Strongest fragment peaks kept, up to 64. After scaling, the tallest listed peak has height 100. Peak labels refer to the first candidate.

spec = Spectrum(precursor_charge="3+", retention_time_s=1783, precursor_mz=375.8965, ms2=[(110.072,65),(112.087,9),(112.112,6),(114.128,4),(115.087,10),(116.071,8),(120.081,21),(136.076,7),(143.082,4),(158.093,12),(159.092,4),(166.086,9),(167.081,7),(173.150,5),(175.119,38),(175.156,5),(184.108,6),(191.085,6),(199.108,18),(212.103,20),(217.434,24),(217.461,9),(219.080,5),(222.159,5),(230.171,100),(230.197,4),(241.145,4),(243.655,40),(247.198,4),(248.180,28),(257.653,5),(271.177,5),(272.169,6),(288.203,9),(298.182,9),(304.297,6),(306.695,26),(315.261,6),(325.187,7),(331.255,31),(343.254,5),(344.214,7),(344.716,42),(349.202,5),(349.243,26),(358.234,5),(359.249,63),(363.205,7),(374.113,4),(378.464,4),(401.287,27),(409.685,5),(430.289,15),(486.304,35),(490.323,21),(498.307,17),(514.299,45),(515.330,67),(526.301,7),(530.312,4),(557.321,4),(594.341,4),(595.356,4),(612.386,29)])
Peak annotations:
| m/z | ion |
|---|---|
| 175.119 | y1 |
| 288.203 | y2 |
| 401.287 | y3 |
| 515.330 | y4 |
| 612.386 | y5 |
| 306.695 | y5²⁺ |
| 514.299 | b2 |
| 257.653 | b2²⁺ |
| 363.205 | b4²⁺ |
| 158.093 | y1-NH3 |
| 271.177 | y2-NH3 |
| 498.307 | y4-NH3 |
| 595.356 | y5-NH3 |
| 298.182 | y5-NH3²⁺ |
| 349.243 | a1 |
| 486.304 | a2 |
| 184.108 | int. PN-CO |
| 212.103 | int. PN |
| 325.187 | int. PNL |
| 110.072 | imm H |
| 112.087 | imm R-NH3 |
| 120.081 | imm F |
| 230.171 | whole tag |
Likeliest peptide: (+229.16)-FHPNLLR
Assignment confidence: very high
Next best: nothing close
Precursor mass error: +1.7 ppm
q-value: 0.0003
Protein match: Rap guanine nucleotide exchange factor 4 (Rapgef4, D3KR63)
Position in protein: 47-53

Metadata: The origin of the sample is Rattus norvegicus. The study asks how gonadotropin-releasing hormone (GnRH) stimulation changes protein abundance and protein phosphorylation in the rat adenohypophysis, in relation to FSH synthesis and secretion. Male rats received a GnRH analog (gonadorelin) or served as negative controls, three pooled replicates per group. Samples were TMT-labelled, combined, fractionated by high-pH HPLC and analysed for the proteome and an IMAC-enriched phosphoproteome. Recorded for this sample: material: adenohypophysis; multiplexed conditions: negative control and GnRH (gonadorelin) treated. The enzyme used for digestion was trypsin. MS2 spectra: HCD, acquired on Q Exactive HF.